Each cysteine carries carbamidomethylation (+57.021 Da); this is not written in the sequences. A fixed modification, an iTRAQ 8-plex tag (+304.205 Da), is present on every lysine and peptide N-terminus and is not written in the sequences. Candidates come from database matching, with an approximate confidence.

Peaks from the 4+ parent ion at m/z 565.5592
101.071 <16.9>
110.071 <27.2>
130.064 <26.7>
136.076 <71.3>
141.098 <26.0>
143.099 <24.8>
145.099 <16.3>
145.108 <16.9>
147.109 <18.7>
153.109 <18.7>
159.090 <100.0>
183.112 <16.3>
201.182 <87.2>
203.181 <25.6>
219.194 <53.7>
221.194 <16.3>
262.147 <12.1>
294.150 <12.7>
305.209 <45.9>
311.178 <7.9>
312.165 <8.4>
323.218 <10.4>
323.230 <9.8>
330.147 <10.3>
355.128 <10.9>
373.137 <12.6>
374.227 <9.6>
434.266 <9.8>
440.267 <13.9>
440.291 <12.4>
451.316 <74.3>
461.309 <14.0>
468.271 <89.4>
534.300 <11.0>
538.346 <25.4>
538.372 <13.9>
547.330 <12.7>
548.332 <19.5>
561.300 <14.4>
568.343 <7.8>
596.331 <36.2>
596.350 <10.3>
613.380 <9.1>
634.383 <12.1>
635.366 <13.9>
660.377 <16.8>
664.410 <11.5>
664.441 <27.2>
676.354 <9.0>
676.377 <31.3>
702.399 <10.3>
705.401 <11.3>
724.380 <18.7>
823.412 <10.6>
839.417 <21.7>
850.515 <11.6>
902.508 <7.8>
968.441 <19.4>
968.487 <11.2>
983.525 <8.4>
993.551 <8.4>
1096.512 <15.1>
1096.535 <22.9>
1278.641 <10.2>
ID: YQQDEQVTLWVNK, 99%
Modifications: only the fixed ones; Molecular formula: C88[13C]14H159N25[15N]2O30; Mass error: -3.5 ppm; Explained intensity: 42%; Backbone bonds with an ion: 8 of 12; Precursor neutral mass: 2258.208 Da; Order taken from the database: V7-L9, W10-N12
Explained peaks: 101.071 = Q immonium, 136.076 = Y immonium, 159.090 = W immonium, 305.209 = whole tag, 451.316 = y1, 468.271 = b1, 548.332 = y2-NH3, 561.300 = precursor-NH3⁴⁺, 568.343 = a2, 596.331 = b2, 702.399 = y9-NH3²⁺, 724.380 = b3, 839.417 = b4, 850.515 = y4, 968.441 = b5, 1096.512 = b6, 1278.641 = b8-H2O

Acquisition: Sampled organism(s): Arachis hypogaea. Conditions of this sample: run type: fraction series; material: shell; extract: high-pH reversed-phase peptide fraction; itraq channels: mixed treatment conditions. Peptides were produced with trypsin as the protease. The measurements were made on TripleTOF 5600.